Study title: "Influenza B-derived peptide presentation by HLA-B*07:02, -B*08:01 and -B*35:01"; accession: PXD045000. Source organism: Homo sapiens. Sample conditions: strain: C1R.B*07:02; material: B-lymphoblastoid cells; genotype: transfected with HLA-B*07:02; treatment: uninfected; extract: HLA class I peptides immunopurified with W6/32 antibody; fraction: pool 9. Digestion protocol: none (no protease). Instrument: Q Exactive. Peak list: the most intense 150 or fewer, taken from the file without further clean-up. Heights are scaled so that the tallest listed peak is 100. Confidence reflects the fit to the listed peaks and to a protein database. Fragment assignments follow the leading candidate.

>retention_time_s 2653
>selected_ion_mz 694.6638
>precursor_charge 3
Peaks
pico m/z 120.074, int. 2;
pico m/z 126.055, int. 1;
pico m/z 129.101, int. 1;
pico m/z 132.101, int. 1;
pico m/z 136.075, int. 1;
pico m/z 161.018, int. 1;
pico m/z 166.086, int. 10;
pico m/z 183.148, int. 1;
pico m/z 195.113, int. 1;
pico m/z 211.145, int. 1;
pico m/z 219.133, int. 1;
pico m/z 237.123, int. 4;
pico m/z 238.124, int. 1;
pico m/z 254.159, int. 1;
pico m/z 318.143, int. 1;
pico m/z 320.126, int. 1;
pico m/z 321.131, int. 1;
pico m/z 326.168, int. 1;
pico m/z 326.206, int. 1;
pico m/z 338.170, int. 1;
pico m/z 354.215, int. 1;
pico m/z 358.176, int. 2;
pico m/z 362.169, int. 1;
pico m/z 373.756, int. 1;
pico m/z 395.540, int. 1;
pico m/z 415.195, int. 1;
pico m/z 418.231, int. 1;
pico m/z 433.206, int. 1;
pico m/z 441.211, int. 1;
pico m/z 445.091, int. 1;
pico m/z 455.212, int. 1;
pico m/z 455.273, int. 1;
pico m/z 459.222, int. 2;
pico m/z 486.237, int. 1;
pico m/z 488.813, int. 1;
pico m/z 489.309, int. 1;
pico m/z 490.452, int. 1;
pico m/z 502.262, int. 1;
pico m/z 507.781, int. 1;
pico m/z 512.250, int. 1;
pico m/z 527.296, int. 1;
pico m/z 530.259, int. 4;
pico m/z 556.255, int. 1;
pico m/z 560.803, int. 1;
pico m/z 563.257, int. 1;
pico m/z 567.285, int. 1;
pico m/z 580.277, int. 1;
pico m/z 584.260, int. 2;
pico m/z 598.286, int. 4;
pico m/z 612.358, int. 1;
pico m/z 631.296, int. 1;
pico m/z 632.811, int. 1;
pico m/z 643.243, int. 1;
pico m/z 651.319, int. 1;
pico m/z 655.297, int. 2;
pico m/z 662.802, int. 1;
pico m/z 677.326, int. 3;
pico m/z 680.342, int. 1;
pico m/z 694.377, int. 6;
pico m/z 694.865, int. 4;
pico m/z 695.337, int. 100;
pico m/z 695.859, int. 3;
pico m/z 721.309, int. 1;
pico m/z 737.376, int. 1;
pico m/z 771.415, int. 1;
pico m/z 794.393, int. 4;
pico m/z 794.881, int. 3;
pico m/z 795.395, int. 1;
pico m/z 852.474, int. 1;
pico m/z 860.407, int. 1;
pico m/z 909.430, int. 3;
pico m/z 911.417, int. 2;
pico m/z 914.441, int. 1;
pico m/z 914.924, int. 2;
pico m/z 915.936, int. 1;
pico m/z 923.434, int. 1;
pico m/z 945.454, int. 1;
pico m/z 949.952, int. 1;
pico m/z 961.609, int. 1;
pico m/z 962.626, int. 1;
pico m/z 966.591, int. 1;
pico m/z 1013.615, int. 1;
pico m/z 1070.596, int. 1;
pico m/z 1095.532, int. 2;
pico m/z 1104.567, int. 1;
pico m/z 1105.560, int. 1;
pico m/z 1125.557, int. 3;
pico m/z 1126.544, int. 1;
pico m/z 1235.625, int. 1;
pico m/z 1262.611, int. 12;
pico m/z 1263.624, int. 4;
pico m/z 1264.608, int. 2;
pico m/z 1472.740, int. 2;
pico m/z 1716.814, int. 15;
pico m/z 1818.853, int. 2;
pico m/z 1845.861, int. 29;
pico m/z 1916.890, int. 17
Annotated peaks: 166.086 = y1, 183.148 = internal PL-CO, 211.145 = internal PL, 237.123 = y2, 238.124 = y2 M+1, 254.159 = b2, 326.168 = internal PLD, 455.212 = internal PLDE, 567.285 = b5, 651.319 = b6-NH3, 680.342 = b12^2+, 794.393 = b14^2+, 911.417 = b8, 914.441 = b16-H2O^2+, 914.924 = y16^2+, 923.434 = b16^2+, 949.952 = b17-H2O^2+, 1125.557 = b10, 1262.611 = b11, 1263.624 = b11 M+1, 1472.740 = b13, 1716.814 = b15, 1845.861 = b16, 1916.890 = b17
Rank 1: RPSPETQDTIHPLDEEAF
P(correct): 99%
Could also be: none
Formula: C90H136N24O33; Calculated mass: 2080.9702 Da; Precursor error: -0.3 ppm; Matched intensity: 38%; Backbone bonds with an ion: 11 of 17; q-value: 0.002; Taxon: Homo sapiens; Precursor neutral mass: 2080.970 Da; Order taken from the database: R1-P2, S3-E5, T6-D8, T9-I10